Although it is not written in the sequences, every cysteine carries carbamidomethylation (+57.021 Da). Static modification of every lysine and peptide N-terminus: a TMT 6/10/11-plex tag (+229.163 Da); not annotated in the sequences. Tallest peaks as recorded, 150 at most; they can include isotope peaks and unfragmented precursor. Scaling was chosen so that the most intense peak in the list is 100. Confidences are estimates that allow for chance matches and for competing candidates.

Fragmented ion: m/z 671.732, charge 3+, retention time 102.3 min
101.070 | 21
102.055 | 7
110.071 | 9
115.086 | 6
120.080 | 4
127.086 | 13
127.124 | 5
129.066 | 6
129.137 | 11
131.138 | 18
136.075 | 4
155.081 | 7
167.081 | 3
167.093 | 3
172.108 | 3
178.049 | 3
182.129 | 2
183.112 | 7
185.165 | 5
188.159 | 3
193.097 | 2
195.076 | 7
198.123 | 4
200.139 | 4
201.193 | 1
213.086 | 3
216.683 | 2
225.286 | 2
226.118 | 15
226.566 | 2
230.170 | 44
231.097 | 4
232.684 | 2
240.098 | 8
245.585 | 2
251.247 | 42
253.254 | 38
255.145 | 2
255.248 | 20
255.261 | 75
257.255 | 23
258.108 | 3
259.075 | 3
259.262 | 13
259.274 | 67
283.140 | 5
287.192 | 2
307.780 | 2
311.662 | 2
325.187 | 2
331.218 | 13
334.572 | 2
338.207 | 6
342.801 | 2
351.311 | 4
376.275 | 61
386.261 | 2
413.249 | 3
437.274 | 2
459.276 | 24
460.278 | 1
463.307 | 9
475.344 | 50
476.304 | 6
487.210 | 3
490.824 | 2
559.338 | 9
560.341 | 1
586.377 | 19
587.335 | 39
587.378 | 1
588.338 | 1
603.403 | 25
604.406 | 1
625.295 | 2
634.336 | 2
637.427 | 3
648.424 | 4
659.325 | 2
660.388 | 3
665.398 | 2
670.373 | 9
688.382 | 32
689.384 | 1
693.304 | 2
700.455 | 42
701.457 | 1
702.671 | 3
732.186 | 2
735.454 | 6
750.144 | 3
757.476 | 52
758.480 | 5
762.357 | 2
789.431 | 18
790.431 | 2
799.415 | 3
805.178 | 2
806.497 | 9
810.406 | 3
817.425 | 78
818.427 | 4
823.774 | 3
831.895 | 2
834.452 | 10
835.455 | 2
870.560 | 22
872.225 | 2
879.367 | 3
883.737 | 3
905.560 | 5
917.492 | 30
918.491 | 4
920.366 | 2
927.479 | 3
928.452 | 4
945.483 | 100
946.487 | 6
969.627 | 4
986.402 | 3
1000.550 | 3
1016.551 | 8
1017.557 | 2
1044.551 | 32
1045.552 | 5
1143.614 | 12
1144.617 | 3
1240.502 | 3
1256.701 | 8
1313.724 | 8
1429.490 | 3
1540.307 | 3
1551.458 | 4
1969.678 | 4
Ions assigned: 376.275 is y1 +K | 475.344 is y2 +V | 603.403 is y3 +Q | 700.455 is y4 +P | 757.476 is y5 +G | 870.560 is y6 +L | 969.627 is y7 +V | 331.218 is b1 +T | 459.276 is b2 +Q | 587.335 is b3 +Q | 688.382 is b4 +T | 817.425 is b5 +E | 945.483 is b6 +Q | 1044.551 is b7 +V | 1143.614 is b8 +V | 1256.701 is b9 +L | 1313.724 is b10 +G | 586.377 is y3-NH3 | 799.415 is b5-H2O | 927.479 is b6-H2O | 928.452 is b6-NH3 | 559.338 is a3 | 660.388 is a4 | 789.431 is a5 | 917.492 is a6 | 1016.551 is a7 | 127.086 is int. GP-CO | 155.081 is int. GP | 198.123 is int. PQ-CO | 213.086 is int. TE-H2O | 226.118 is int. PQ | 231.097 is int. TE | 240.098 is int. EQ-H2O | 258.108 is int. EQ | 283.140 is int. GPQ | 325.187 is int. PQV | 101.070 is Imm-Q | 102.055 is Imm-E | 230.170 is cleaved tag | 127.124 is tag reporter | 129.137 is tag reporter | 131.138 is tag reporter | 460.278 is b2 13C | 560.341 is a3 13C | 587.378 is y3-NH3 13C | 588.338 is b3 13C | 604.406 is y3 13C | 689.384 is b4 13C | 701.457 is y4 13C | 758.480 is y5 13C | 790.431 is a5 13C | 818.427 is b5 13C | 918.491 is a6 13C | 946.487 is b6 13C | 1017.557 is a7 13C | 1045.552 is b7 13C | 1144.617 is b8 13C
Candidate sequences:
  TQQTEQVVLGPQVK [99%]
Modified residues: only the fixed ones
Molecular formula: C83[13C]8H155N21[15N]2O27
Explained intensity: 63%
Cleavages seen: 13 of 13
Protein: Small subunit ribosomal protein S14e (MGAL_10B035440, A0A8B6EGQ2)
Position in protein: 17-30
Species: Mytilus galloprovincialis
Measured neutral mass: 2012.174 Da

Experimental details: The sample is from Mytilus galloprovincialis. Conditions of this sample: run type: fraction series; material: hemocytes; tmt mix: 5 control and 5 Vibrio splendidus infected pools; fraction: high pH fraction 5. Protease for the digest: trypsin. Data acquired on LTQ Orbitrap Elite.